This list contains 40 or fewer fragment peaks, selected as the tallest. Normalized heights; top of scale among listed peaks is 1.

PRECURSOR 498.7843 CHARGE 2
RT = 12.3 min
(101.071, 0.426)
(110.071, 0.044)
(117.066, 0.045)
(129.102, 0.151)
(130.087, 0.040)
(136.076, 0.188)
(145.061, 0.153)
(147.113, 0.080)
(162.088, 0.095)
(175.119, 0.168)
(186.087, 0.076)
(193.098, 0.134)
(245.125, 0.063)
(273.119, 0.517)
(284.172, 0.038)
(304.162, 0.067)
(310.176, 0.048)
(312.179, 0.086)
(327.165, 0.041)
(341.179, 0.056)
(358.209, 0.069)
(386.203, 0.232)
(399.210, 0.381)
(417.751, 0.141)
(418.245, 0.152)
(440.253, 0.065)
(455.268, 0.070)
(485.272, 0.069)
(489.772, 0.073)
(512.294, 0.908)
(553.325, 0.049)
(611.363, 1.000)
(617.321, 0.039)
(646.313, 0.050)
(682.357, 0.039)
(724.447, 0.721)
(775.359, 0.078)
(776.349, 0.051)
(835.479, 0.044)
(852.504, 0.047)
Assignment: SGQLVLSHR
Conf.: 99%
Chemical formula: C42H73N15O13; Theoretical neutral mass: 995.5512 Da; Precursor error: +2.8 ppm; Cleavages seen: 8 of 8; Observed mass: 995.554 Da; Order not shown by the fragments: none
Annotated peaks:
ion	m/z
y5	611.36
y4	512.29
y6	724.45
b3	273.12
Q immonium	101.07
y3	399.21
b4	386.20
y1	175.12
b2	145.06
y7-NH3^2	418.25
y7-H2O^2	417.75
y2	312.18
GQ internal	186.09
y8^2	455.27
b5	485.27
a4	358.21
a3	245.13
y7	852.50
a2	117.07
H immonium	110.07
y7-NH3	835.48

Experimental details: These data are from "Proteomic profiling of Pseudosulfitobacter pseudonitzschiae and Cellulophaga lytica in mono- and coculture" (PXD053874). Species in the dataset: Cellulophaga lytica and Pseudosulfitobacter pseudonitzschiae. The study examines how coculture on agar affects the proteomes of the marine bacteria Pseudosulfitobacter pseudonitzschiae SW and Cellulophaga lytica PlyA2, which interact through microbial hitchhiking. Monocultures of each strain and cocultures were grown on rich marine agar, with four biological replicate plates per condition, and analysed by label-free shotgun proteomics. Enzyme used for proteolysis: trypsin. MS instrument: Orbitrap Exploris 480 | fragmentation: HCD.